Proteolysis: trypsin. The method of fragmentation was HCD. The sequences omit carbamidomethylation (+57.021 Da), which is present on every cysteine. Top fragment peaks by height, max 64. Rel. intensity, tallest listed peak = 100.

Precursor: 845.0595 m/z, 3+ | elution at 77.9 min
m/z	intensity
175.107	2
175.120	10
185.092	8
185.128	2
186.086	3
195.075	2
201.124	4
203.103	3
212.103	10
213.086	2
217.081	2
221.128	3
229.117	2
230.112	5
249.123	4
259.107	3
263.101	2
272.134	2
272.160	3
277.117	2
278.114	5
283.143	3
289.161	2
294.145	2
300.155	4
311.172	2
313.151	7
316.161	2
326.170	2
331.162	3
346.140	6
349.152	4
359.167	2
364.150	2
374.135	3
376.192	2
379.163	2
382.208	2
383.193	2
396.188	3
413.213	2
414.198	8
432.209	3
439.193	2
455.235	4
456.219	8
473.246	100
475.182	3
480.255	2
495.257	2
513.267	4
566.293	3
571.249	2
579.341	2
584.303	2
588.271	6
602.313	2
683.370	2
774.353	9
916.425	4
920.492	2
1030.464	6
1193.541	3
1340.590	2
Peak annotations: a_2 = 175.11, y_1 = 175.12, b_2-H2O = 185.09, int(NA) = 186.09, int(TV) = 201.12, b_2 = 203.10, int(TQ-H2O) = 212.10, int(DP) = 213.09, int(DT) = 217.08, int(TF-CO) = 221.13, int(VE) = 229.12, int(TQ) = 230.11, int(TF) = 249.12, int(EF-H2O) = 259.11, int(FD) = 263.10, y_2-NH3 = 272.13, int(TVA) = 272.16, int(EF) = 277.12, int(YN) = 278.11, y_2 = 289.16, int(AVE) = 300.16, b_3-H2O = 313.15, b_3 = 331.16, int(FDT-H2O) = 346.14, int(YNA) = 349.15, y_3-NH3 = 359.17, int(FDT) = 364.15, y_3 = 376.19, y_6-NH3++ = 379.16, b_4-H2O = 414.20, b_4 = 432.21, y_4-H2O = 455.24, y_4-NH3 = 456.22, y_4 = 473.25, b_5-H2O = 513.27, y_5-NH3 = 571.25, b_6-H2O = 584.30, y_5 = 588.27, b_6 = 602.31, b_7-H2O = 683.37, y_6 = 774.35, y_8 = 916.43, y_9 = 1030.46, y_10 = 1193.54, y_11 = 1340.59
Peptide call: TTQTVAVEFDTFYNAAWDPSNR
Estimated probability: 99%
Modified residues: none
Molecular formula: C113H161N29O38
Monoisotopic mass: 2532.1557 Da
Mass error: +0.4 ppm
Bond coverage: 14 of 21
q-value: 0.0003
Order not fixed by the main ion series: V5-A6, V7-T11